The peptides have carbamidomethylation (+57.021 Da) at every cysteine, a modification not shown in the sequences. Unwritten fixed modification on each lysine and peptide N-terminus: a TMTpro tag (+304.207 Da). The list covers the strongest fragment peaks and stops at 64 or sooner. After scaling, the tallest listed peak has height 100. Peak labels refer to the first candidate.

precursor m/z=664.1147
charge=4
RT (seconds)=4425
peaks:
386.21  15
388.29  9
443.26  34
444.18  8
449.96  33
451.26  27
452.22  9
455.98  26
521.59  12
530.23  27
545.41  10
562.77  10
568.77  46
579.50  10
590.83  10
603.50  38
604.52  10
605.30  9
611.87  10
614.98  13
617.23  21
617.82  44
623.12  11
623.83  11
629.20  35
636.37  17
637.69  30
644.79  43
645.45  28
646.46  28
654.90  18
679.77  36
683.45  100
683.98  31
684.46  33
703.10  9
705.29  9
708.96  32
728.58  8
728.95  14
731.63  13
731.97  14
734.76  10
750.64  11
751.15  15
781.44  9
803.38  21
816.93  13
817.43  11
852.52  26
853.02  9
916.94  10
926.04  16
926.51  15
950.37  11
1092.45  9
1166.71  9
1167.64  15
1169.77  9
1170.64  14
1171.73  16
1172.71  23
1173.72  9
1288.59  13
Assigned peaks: {"y3+ +PNR": 386.21, "y4+ +G": 443.26, "y5+ +S": 530.23, "y6+ +S": 617.23, "y7+ +W": 803.38, "y8+ +F": 950.37, "y10+ +AA": 1092.45, "y12+ +PV": 1288.59, "y12++": 644.79, "b4+": 603.50, "b9++": 683.45, "b10++ +P": 731.97, "b11++ +V": 781.44, "b12++ +A": 816.93, "b14++ +AF": 926.04, "y4+ M+1": 444.18, "b4+ M+1": 604.52}
Proposed sequence: GGLAGTDGKPVAAFWSSGPNR, 0.99
Mods: only the fixed ones
Molecular formula: C106[13C]14H187N29[15N]4O34
Theoretical neutral mass: 2652.4269 Da
Precursor mass error: +1.0 ppm
Share of listed intensity explained: 32%
Bond coverage: 11 of 20
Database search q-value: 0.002
Protein's organism: Streptomyces formicae
Order taken from the database: G1-A4, G5-K9, P19-R21

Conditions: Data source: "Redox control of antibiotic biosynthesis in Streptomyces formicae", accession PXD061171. Taxon: Streptomyces formicae. The sample: material: whole-cell biomass; medium: SFM agar; time: 5 days growth. The digestion used trypsin. Instrument used: Orbitrap Eclipse. Fragmentation used: CID. The fragment scans are low resolution (about ±0.5 m/z).